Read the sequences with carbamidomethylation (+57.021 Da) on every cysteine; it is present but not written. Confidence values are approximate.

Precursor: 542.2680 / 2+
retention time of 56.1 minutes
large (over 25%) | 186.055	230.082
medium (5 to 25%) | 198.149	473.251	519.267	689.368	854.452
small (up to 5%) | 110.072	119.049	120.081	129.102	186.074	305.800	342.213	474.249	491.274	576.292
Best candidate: no reliable match
Measured neutral mass: 1082.521 Da

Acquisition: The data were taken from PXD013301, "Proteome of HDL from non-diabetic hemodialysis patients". Derived from Homo sapiens. Sample details: material: HDL from plasma; clinical group: healthy control (potential kidney donor). Digestion enzyme: trypsin. Analysis was carried out on Q Exactive.